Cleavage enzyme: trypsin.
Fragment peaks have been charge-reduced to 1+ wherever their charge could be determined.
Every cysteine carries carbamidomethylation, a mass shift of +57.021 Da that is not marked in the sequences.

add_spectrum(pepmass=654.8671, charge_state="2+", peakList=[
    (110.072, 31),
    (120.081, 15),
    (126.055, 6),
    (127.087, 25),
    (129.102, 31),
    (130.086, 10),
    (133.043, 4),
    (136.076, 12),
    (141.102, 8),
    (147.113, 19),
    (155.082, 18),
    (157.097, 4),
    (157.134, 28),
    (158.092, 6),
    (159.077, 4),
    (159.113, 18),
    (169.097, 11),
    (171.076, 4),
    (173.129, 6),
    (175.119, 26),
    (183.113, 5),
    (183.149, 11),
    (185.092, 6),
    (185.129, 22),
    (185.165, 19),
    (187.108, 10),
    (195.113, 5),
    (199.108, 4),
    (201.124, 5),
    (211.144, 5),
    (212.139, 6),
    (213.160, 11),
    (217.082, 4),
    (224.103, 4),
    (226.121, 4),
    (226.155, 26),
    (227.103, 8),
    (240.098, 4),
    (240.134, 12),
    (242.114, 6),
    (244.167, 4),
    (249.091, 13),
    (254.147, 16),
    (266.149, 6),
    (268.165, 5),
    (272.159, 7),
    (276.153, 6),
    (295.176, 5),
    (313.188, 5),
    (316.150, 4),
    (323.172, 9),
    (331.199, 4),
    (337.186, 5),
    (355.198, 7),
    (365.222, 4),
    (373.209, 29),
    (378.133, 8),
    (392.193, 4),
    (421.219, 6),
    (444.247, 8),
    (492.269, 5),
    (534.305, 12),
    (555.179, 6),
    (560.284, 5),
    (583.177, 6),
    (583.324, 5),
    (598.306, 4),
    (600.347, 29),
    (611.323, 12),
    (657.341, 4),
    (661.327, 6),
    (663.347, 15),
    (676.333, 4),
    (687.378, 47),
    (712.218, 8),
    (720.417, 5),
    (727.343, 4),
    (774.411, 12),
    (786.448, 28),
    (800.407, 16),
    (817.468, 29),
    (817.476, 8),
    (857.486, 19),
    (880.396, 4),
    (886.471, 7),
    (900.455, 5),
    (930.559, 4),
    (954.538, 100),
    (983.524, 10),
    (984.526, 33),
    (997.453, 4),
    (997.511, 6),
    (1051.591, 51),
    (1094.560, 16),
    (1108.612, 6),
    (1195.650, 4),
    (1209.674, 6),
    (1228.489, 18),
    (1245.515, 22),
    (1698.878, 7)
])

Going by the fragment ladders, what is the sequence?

Charge 2+ and m/z 654.8671 put the neutral mass of the precursor at 1307.720 Da.

y series read C-terminus first; origin at water plus a proton (19.018):
y1 175.119: +156.101 = R
y? 600.347: +425.228 = unidentified residues
y? 687.378: +87.031 = S
y? 786.448: +99.070 = V
y? 857.486: +71.038 = A
y? 954.538: +97.052 = P
y? 1051.591: +97.053 = P
y? 1108.612: +57.021 = G
y? 1195.650: +87.038 = S
Going from the last y ion to the whole peptide (MH+): 113.08 = L/I

The b-ion series, read from the N-terminus, with a start of 1.007 (one proton):
b2 201.124: +200.117 = tentatively L/I + S, or T + V, order unknown
b4 355.198: +154.074 = tentatively G + P, order unknown

That gives LSGPPAVS<gap 425.228>R; these steps do not settle the rest. L = Leu or Ile.

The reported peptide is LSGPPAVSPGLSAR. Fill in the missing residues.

PGLSA weighs 425.227, for the gap of 425.228.
Whole peptide: calculated 1307.720 Da, measured 1307.720.

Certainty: 99%
Interpreted peaks: y10 at 954.538 | y11 at 1051.591 | y7 at 687.378 | y6 at 600.347 | y8 at 786.448 | y1 at 175.119 | y9 at 857.486 | b3-H2O at 240.134 | int. GPPA at 323.172 | b4 at 355.198 | int. LSA at 272.159 | y12 at 1108.612 | y1-NH3 at 158.092 | int. PPA at 266.149 | a2 at 173.129 | int. SGP at 242.114 | b2 at 201.124 | int. PAV at 268.165 | y6-NH3 at 583.324 | b4-H2O at 337.186 | b2-H2O at 183.113 | int. SGP-H2O at 224.103 | int. PPAV at 365.222 | y13 at 1195.650